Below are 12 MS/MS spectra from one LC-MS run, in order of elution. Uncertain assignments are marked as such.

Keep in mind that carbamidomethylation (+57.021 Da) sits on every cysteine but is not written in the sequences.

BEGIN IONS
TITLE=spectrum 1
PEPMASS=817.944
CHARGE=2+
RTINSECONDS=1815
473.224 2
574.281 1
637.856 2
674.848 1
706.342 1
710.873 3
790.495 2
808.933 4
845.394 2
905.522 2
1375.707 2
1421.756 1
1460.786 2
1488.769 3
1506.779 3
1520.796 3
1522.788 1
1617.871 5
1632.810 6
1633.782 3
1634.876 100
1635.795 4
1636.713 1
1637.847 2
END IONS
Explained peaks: [(790.495, "y6"), (905.522, "y7 +N[Deamidated]"), (710.873, "y11(2+)"), (473.224, "b4"), (845.394, "b7 +EKN[Deamidated]"), (1488.769, "b12"), (1460.786, "a12"), (808.933, "precursor-H2O(2+)"), (1634.876, "precursor")]
Leading candidate: LTEEEKN[Deamidated]RLNFLK
How sure: fairly high, 90%
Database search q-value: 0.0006; Order not fixed by the main ion series: L1-T2, E5-K6, R8-L12

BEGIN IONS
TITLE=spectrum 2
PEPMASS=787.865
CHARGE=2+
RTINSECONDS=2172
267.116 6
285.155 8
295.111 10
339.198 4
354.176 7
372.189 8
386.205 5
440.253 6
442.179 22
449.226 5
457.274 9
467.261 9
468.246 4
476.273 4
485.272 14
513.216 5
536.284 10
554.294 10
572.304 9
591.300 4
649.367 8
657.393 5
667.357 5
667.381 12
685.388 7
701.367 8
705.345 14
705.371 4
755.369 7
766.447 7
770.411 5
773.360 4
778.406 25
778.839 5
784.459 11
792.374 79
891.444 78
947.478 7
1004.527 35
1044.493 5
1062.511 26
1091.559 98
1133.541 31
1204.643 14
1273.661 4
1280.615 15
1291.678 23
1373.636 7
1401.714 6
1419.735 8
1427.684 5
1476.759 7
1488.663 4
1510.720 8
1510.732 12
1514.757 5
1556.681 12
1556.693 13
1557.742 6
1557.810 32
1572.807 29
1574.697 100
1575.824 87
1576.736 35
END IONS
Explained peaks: [(705.371, "y7"), (947.478, "y10 +GNA"), (1062.511, "y11 +N[Deamidated]"), (1133.541, "y12 +A"), (1280.615, "y13 +F"), (1427.684, "y14 +F"), (295.111, "b2 +M[Oxidation]F"), (442.179, "b3 +F"), (513.216, "b4 +A"), (485.272, "y5-H2O"), (1044.493, "y11-H2O"), (705.345, "y14-H2O(2+)"), (267.116, "a2")]
Leading candidate: M[Oxidation]FFAN[Deamidated]GNATTDAIGK
How sure: medium, 80%

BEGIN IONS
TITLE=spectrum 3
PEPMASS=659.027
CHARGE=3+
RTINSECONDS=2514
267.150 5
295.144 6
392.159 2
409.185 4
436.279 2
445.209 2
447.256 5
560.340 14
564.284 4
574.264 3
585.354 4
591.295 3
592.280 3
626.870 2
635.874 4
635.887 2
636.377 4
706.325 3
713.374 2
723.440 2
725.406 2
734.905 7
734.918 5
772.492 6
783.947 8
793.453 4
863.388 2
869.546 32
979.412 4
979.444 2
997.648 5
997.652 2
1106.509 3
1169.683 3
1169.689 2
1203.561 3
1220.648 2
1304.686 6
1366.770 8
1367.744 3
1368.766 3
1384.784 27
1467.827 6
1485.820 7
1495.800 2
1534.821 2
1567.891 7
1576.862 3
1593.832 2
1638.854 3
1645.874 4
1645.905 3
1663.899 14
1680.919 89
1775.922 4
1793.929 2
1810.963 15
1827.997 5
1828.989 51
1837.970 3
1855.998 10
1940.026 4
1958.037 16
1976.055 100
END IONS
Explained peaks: [(447.256, "y4"), (560.340, "y5 +L"), (772.492, "y7 +LV"), (869.546, "y8 +P"), (997.648, "y9 +K"), (1169.689, "y11 +GD"), (585.354, "y11(2+)"), (635.874, "y12(2+) +T"), (1384.784, "y13 +N"), (1467.827, "y14 +T[Dehydrated]"), (783.947, "y15(2+) +V"), (1680.919, "y16 +N"), (1827.997, "y17 +F"), (295.144, "b2 +FF"), (409.185, "b3 +N"), (591.295, "b5 +VT[Dehydrated]"), (863.388, "b8 +NTG"), (1106.509, "b10 +DK"), (1203.561, "b11 +P"), (1828.989, "b17"), (626.870, "y12-H2O(2+)"), (1366.770, "y13-H2O"), (1367.744, "y13-NH3"), (725.406, "y14-H2O(2+)"), (1663.899, "y16-NH3"), (392.159, "b3-NH3"), (574.264, "b5-NH3"), (1810.963, "b17-H2O"), (267.150, "a2"), (636.377, "y12(2+) iso1")]
Leading candidate: FFNVT[Dehydrated]NTGDKPLVLSNVK
How sure: low, 60%
Not ruled out: FFNVTNT[Dehydrated]GDKPLVLSNVK (very low, 25%)
The peaks do not settle the modification site.

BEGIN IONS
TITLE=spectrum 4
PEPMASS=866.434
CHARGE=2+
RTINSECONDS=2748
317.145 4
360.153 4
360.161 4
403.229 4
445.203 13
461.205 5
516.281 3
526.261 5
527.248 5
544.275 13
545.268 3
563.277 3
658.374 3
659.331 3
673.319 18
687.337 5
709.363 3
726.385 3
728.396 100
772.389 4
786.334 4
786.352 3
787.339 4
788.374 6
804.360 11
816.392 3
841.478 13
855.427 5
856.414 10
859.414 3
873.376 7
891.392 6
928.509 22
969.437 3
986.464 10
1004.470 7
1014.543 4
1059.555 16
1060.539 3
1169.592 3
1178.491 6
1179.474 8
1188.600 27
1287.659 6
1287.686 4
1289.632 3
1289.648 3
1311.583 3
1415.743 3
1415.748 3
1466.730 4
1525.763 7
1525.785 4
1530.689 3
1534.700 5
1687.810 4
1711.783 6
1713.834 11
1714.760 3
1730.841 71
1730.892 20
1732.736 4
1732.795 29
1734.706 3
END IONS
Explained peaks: [(403.229, "y3 +DLR"), (728.396, "y6 +PIN[Deamidated]"), (841.478, "y7 +I"), (928.509, "y8 +S"), (1059.555, "y9 +M"), (1188.600, "y10 +E"), (1287.659, "y11 +V"), (1415.743, "y12 +Q"), (772.389, "y13(2+) +Q"), (317.145, "b3 +TSQ"), (445.203, "b4 +Q"), (544.275, "b5 +V"), (673.319, "b6 +E"), (804.360, "b7 +M"), (891.392, "b8 +S"), (1004.470, "b9 +I"), (1525.763, "y13-H2O"), (526.261, "b5-H2O"), (527.248, "b5-NH3"), (786.352, "b7-H2O"), (787.339, "b7-NH3"), (873.376, "b8-H2O"), (986.464, "b9-H2O"), (516.281, "a5"), (360.161, "internal VEM"), (461.205, "internal EMSI")]
Leading candidate: TSQQVEMSIPIN[Deamidated]DLR
How sure: fairly high, 95%
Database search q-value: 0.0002; Order not fixed by the main ion series: T1-S2, P10-N12, D13-R15

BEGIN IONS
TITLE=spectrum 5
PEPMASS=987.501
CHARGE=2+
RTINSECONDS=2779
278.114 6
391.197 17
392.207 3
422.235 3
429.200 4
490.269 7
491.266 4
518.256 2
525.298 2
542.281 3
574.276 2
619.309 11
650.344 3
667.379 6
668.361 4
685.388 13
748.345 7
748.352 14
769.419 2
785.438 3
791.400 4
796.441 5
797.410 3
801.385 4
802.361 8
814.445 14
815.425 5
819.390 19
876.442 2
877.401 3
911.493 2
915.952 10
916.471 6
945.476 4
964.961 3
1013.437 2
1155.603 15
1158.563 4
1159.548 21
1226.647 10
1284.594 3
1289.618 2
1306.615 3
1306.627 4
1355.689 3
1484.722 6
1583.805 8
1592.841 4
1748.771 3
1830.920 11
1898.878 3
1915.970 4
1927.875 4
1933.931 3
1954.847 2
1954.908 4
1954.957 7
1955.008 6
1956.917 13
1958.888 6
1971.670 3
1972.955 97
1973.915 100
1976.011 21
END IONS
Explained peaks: [(685.388, "y6"), (945.476, "y8 +ME"), (1155.603, "y10 +PI"), (1226.647, "y11 +A"), (1355.689, "y12 +E"), (1484.722, "y13 +Q[Deamidated]"), (1583.805, "y14 +V"), (278.114, "b2 +NY"), (391.197, "b3 +I"), (490.269, "b4 +V"), (619.309, "b5 +Q[Deamidated]"), (748.352, "b6 +E"), (819.390, "b7 +A"), (1289.618, "b11"), (667.379, "y6-H2O"), (668.361, "y6-NH3"), (797.410, "y7-NH3"), (801.385, "b7-H2O"), (802.361, "b7-NH3"), (791.400, "a7"), (429.200, "internal VQ[Deamidated]EA")]
Leading candidate: NYIVQ[Deamidated]EAPIMEPELQAK
How sure: high, 99%
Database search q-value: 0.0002; Order not fixed by the main ion series: N1-Y2, P8-I9, M10-E11, P12-K17

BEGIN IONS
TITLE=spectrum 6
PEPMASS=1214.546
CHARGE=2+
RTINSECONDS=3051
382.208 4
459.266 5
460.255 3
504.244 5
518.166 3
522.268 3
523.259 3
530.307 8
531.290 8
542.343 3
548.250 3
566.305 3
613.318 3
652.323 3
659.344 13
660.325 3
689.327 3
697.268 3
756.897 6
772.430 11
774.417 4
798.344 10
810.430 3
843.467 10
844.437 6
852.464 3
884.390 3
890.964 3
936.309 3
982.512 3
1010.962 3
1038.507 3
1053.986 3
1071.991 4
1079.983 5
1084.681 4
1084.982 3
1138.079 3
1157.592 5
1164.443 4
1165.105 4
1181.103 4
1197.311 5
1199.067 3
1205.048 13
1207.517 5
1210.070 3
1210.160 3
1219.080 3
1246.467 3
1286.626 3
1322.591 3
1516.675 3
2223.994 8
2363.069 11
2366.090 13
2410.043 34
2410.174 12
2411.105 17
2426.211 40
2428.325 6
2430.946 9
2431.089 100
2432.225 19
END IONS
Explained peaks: [(459.266, "y4"), (530.307, "y5 +A"), (659.344, "y6 +E"), (772.430, "y7 +I"), (843.467, "y8 +A"), (1157.592, "y11 +GQQ[Deamidated]"), (1286.626, "y12 +E"), (1516.675, "y14 +DD"), (2223.994, "y20"), (522.268, "b5"), (798.344, "b7 +EM[Oxidation]")]
Leading candidate: GFGFIEM[Oxidation]NDDEGQQ[Deamidated]AIEALNGR
How sure: low, 55%
Not ruled out: GFGFIEM[Oxidation]NDDEGQ[Deamidated]QAIEALNGR (low, 40%)
The peaks do not settle the modification site.

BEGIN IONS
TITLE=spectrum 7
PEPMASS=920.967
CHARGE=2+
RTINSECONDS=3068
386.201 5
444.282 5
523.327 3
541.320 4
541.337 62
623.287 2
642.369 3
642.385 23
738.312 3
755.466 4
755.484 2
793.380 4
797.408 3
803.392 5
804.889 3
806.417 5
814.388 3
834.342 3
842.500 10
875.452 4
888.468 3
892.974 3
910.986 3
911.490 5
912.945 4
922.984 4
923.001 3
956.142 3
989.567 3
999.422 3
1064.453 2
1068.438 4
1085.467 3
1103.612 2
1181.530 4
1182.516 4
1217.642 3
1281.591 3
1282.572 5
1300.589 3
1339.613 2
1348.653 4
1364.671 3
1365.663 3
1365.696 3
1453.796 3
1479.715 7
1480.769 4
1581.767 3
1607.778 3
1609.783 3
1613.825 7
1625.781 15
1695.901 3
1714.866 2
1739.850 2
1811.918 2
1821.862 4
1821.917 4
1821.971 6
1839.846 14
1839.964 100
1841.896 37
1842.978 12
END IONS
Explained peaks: [(444.282, "y4"), (541.337, "y5 +P"), (642.385, "y6 +T"), (755.466, "y7 +I"), (842.500, "y8 +S"), (989.567, "y9 +F"), (1103.612, "y10 +N"), (1365.663, "y12 +M[Oxidation]N[Deamidated]"), (1479.715, "y13 +N"), (1739.850, "y15 +LF"), (623.287, "b5"), (738.312, "b6 +N[Deamidated]"), (999.422, "b8 +NF"), (1300.589, "b11 +SIT"), (1607.778, "b14 +PPL"), (523.327, "y5-H2O"), (1348.653, "y12-NH3"), (804.889, "y14-H2O(2+)"), (834.342, "b7-H2O"), (1068.438, "b9-H2O"), (1181.530, "b10-H2O"), (1182.516, "b10-NH3"), (1282.572, "b11-H2O")]
Leading candidate: TLFNM[Oxidation]N[Deamidated]NFSITPPLSK
How sure: fairly high, 90%
Not ruled out: TLFN[Deamidated]M[Oxidation]NNFSITPPLSK (very low, 10%)
The peaks do not settle the modification site.
Order not fixed by the main ion series: L2-F3, P13-L14, S15-K16

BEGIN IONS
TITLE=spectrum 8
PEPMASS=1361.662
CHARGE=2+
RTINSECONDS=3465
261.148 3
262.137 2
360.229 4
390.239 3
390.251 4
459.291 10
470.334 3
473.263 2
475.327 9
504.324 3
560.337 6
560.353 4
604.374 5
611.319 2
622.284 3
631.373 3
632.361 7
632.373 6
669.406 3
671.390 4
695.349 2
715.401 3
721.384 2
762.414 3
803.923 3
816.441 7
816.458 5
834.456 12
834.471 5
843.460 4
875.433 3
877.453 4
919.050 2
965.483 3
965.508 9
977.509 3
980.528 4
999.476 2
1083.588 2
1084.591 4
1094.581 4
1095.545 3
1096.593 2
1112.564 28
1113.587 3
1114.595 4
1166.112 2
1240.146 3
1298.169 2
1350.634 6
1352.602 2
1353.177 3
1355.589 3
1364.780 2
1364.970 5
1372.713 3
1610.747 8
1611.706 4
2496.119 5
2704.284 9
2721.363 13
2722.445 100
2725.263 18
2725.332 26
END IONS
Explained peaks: [(360.229, "y3 +VNK"), (459.291, "y4 +V"), (560.337, "y5 +T"), (631.373, "y6 +A"), (762.414, "y7 +M"), (977.509, "y9 +TN"), (1350.634, "y12 +Q[Deamidated]ED"), (1610.747, "y14 +PY"), (2496.119, "y21"), (390.239, "b3 +ILY"), (604.374, "b5 +IT"), (834.456, "b7 +TE"), (965.508, "b8 +M"), (1112.564, "b9 +F"), (1372.713, "b11 +PY"), (816.458, "b7-H2O"), (1094.581, "b9-H2O")]
Leading candidate: ILYITTEMFPYQ[Deamidated]EDTNMATVVNK
How sure: medium, 80%
Not ruled out: ILYITTEMFPYQEDTN[Deamidated]MATVVNK (very low, 15%)
The peaks do not settle the modification site.

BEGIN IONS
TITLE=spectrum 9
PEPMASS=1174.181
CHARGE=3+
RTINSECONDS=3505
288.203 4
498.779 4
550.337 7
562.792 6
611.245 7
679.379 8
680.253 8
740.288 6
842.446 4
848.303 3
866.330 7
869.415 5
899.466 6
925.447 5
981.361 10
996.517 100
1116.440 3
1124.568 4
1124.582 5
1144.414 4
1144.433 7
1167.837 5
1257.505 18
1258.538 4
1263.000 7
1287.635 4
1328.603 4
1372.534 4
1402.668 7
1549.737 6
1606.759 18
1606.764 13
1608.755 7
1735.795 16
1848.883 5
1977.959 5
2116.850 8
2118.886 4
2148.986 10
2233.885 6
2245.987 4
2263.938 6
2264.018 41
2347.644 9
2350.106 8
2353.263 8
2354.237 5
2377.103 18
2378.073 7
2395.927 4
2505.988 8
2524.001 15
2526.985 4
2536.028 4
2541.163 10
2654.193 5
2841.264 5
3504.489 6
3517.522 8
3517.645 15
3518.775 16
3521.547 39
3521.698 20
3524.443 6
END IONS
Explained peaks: [(288.203, "y2 +LR"), (550.337, "y4 +YV"), (679.379, "y5 +E"), (842.446, "y6 +Y"), (899.466, "y7 +G"), (996.517, "y8 +P"), (1124.568, "y9 +Q"), (562.792, "y9(2+)"), (1287.635, "y10 +Y"), (1402.668, "y11 +D"), (1549.737, "y12 +F"), (1606.759, "y13 +G"), (1735.795, "y14 +E"), (1848.883, "y15 +I"), (2148.986, "y18 +N[Deamidated]GQ"), (2264.018, "y19 +D"), (2377.103, "y20 +I"), (2841.264, "y23 +WDY"), (680.253, "b6"), (866.330, "b7 +W"), (981.361, "b8 +D"), (1144.414, "b9 +Y"), (1257.505, "b10 +I"), (1372.534, "b11 +D"), (2233.885, "b19"), (2245.987, "y19-H2O")]
Leading candidate: ESFSNDWDYIDN[Deamidated]GQIEGFDYQPGYEYVLR
How sure: fairly high, 85%
Not ruled out: ESFSNDWDYIDNGQ[Deamidated]IEGFDYQPGYEYVLR (very low, 15%)
The peaks do not settle the modification site.
Order not fixed by the main ion series: E1-D6, N12-Q14, Y26-V27, L28-R29

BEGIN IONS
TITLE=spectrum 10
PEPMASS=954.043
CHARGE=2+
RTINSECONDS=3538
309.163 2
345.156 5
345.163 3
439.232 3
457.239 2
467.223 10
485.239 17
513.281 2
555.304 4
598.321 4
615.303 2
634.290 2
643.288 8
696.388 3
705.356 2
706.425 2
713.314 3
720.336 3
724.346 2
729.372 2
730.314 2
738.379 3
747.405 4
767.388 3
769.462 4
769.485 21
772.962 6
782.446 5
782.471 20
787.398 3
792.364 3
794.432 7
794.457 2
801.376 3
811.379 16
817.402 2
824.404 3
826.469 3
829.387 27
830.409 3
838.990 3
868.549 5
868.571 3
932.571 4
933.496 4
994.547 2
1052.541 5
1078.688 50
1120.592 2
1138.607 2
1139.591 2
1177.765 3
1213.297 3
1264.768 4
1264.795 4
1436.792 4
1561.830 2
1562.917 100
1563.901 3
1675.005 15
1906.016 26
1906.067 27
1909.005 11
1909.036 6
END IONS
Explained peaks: [(769.485, "y7"), (868.549, "y8 +V"), (1078.688, "y10 +PI"), (1177.765, "y11 +V"), (1264.795, "y12 +S"), (1562.917, "y16"), (345.156, "b3 +ACI"), (643.288, "b7"), (730.314, "b8 +S"), (829.387, "b9 +V"), (1138.607, "b12 +PIV"), (772.962, "y16-H2O(2+)"), (811.379, "b9-H2O"), (1120.592, "b12-H2O"), (485.239, "internal PGGSSV")]
Leading candidate: ACIPGGSSVPIVPAN[Deamidated]LLLK
How sure: low, 60%

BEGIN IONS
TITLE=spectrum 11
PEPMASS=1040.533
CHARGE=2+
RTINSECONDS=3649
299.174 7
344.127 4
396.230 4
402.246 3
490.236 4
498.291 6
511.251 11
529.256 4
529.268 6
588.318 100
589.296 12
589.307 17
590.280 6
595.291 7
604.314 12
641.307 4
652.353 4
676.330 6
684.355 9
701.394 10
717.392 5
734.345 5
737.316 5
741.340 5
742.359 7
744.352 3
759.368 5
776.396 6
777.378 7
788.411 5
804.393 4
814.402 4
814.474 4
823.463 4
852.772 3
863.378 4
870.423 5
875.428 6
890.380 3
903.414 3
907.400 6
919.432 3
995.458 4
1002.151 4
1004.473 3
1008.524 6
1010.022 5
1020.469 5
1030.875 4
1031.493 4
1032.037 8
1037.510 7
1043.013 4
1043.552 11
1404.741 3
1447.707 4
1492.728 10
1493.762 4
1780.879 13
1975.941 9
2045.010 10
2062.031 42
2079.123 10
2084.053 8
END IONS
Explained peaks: [(588.318, "y5"), (701.394, "y6 +I"), (814.474, "y7 +L"), (1043.552, "y9 +ND"), (652.353, "y11(2+) +M[Oxidation]I"), (1404.741, "y12 +T"), (776.396, "y13(2+) +F"), (299.174, "b3 +QGL"), (529.256, "b5 +Q[Deamidated]T"), (676.330, "b6 +F"), (777.378, "b7 +T"), (1037.510, "b9 +M[Oxidation]I"), (1492.728, "b13"), (511.251, "b5-H2O"), (759.368, "b7-H2O"), (907.400, "b8-NH3"), (1020.469, "b9-NH3"), (1008.524, "precursor-CH4SO(2+)")]
Leading candidate: QGLQ[Deamidated]TFTM[Oxidation]INDLIPNMVK
How sure: medium, 70%
Not ruled out: Q[Deamidated]GLQTFTM[Oxidation]INDLIPNMVK (very low, 15%)
The peaks do not settle the modification site.

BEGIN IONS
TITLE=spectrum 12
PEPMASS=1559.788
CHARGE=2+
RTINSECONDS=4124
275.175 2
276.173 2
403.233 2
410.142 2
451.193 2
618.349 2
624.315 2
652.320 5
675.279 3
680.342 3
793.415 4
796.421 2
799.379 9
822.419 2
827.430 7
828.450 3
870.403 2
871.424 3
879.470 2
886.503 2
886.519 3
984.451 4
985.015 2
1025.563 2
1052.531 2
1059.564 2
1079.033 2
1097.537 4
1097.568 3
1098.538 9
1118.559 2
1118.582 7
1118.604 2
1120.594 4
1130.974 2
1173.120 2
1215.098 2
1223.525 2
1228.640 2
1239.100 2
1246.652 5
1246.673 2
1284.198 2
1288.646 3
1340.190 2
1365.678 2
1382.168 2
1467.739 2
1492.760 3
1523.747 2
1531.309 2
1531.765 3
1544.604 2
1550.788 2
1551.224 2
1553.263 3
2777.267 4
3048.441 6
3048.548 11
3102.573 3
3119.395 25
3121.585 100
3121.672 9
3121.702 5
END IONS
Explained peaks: [(275.175, "y3 +GAK"), (403.233, "y5 +GA"), (680.342, "y7 +YN"), (793.415, "y8 +L"), (1118.582, "y11 +PEV"), (1246.652, "y12 +Q"), (1340.190, "y27(2+)"), (1523.747, "y30(2+) +GFY"), (652.320, "b7"), (799.379, "b8 +F"), (870.403, "b9 +A"), (984.451, "b10 +N"), (1097.537, "b11 +I"), (1228.640, "y12-H2O"), (624.315, "a7"), (1550.788, "precursor-NH3(2+)"), (1098.538, "b11 iso1")]
Leading candidate: AGFYGGVFANIPVASSFSVQPEVLYNGAGAK via the M+1 peak
How sure: low, 50%
Not ruled out: AGFYGGVFAN[Deamidated]IPVASSFSVQPEVLYNGAGAK (very low, 25%)
Either deamidation, or the instrument picked a heavier isotope.

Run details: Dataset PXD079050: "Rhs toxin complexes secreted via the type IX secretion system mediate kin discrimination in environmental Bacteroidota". In terms of species, the sample is from Chryseobacterium nematophagum. Sample details: material: culture supernatant (secreted proteins); time: overnight culture; extract: TCA precipitation. The digestion used trypsin. Instrument: timsTOF HT.